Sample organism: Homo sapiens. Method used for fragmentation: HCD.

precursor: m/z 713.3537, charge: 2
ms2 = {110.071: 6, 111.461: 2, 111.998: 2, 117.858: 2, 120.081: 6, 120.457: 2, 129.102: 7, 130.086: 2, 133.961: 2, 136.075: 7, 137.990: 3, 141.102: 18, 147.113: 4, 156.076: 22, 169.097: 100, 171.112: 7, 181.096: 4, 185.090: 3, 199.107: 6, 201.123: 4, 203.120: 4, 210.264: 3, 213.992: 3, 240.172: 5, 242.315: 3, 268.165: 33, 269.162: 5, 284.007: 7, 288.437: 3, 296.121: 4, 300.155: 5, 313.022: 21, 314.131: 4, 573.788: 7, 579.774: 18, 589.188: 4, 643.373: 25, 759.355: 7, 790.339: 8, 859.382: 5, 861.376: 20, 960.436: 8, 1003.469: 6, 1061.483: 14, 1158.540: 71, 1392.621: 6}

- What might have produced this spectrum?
  PAVPTVASSTDMLH
Chance of being right: 99%

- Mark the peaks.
  imm(H) at 110.071; a2 at 141.102; y1 at 156.076; b2 at 169.097; internal AV at 171.112; internal PT-H2O at 181.096; internal PT at 199.107; internal TV at 201.123; a3 at 240.172; b3 at 268.165; y2 at 269.162; y11++ at 579.774; y7 at 790.339; y8 at 861.376; y9 at 960.436; y10 at 1061.483; y11 at 1158.540